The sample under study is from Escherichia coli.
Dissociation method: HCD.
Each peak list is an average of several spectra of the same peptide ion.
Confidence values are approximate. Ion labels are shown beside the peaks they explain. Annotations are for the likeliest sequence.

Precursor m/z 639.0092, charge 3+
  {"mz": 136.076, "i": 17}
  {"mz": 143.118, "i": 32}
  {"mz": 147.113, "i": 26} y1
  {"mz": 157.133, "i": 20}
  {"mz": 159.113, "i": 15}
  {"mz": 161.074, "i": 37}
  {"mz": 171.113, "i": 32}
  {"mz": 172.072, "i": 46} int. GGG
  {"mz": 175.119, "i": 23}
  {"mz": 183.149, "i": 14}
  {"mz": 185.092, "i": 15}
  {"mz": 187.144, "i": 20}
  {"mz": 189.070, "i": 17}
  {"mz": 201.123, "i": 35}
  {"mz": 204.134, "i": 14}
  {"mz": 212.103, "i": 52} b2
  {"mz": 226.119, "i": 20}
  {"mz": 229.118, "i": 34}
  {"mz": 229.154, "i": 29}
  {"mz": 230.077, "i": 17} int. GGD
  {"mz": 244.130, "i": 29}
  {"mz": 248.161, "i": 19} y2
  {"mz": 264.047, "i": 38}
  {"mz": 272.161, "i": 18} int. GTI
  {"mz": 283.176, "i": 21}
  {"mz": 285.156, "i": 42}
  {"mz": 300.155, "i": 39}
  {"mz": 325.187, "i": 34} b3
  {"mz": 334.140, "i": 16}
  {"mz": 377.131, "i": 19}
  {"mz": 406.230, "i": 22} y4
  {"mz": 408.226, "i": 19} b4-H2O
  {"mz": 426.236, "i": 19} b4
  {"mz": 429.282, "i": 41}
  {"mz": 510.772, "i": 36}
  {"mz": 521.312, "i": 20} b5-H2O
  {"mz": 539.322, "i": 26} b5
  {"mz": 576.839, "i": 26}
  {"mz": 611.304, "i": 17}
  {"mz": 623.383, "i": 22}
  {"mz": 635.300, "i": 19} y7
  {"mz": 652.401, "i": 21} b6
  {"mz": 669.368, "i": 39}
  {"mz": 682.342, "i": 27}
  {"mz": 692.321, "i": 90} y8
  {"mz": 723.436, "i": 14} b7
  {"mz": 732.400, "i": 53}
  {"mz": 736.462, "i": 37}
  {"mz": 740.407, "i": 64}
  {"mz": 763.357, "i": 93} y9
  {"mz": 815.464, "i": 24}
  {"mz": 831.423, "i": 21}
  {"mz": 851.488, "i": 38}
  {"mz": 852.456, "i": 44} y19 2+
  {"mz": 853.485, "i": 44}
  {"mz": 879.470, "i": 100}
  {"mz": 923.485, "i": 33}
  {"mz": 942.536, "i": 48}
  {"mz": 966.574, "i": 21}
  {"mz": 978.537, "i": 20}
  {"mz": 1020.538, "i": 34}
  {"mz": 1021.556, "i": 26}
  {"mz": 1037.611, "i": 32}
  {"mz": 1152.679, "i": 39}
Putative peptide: PNITILATGGTIAGGGDSATK (confidence 99%)
Modified residues: none; Calculated mass: 1914.0058 Da; Share of listed intensity explained: 30%; Bonds covered: 12 of 20; Source protein: L-asparaginase 2 (ansB, P00805); Location: 24-44; Stretches of unproven order: P1-N2, T8-I12, G15-D17, S18-A19